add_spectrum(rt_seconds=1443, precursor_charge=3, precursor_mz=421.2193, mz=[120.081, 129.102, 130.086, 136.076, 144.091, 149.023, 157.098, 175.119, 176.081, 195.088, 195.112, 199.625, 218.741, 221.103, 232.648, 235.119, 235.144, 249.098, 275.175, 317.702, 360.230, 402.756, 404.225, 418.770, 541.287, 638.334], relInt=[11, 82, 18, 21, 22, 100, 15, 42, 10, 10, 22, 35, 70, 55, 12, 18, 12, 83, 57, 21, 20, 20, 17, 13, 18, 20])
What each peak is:
| m/z | ion |
|---|---|
| 175.12 | y1 |
| 404.23 | y4 |
| 541.29 | y5 |
| 638.33 | y6 |
| 249.10 | b2 |
| 221.10 | a2 |
| 136.08 | immonium Y |
Suggested sequence: (pyro)-QHVYLPHTAGR [98%]
Mods: cyclisation to pyroglutamate on the N-terminus | Formula: C57H84N18O15 | Theoretical neutral mass: 1260.6364 Da | Error: -0.2 ppm | Matched intensity: 31% | Backbone bonds with an ion: 5 of 10 | Precursor neutral mass: 1260.636 Da | Stretches of unproven order: Q1-H2, V3-L5, T8-G10

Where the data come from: The peptides result from digestion with trypsin. Instrument: Q Exactive (fragmentation by HCD).